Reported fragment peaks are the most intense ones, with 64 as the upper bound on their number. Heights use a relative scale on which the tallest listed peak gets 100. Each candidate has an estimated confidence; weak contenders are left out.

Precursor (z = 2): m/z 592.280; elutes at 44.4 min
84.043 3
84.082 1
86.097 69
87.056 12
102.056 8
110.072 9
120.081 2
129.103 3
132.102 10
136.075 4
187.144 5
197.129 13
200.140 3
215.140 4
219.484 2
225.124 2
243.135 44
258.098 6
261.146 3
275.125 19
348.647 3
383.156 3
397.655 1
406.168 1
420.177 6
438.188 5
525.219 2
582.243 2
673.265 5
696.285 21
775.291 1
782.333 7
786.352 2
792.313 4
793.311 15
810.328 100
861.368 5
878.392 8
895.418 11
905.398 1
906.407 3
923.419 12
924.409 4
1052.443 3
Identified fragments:
Imm-E-H2O 84.043
Imm-L/I 86.097
Imm-N 87.056
Imm-E 102.056
Imm-H 110.072
y1 132.102
Imm-Y 136.075
y2-H2O 243.135
y2 261.146
b2 275.125
b6^2+ 348.647
b3-H2O 420.177
b3 438.188
b4 525.219
b5 582.243
b6 696.285
a7 782.333
b7-H2O 792.313
b7-NH3 793.311
b7 810.328
a8 895.418
b8-H2O 905.398
b8 923.419
b9 1052.443
First choice: HHYSGNNIEL (very high, 99%)
Bond coverage: 8 of 9; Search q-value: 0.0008; Protein's organism: Homo sapiens

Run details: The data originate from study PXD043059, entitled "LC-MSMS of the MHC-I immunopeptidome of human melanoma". Organism of origin: Homo sapiens. No protease step here; the peptides were measured undigested. Instrument used: orbitrap.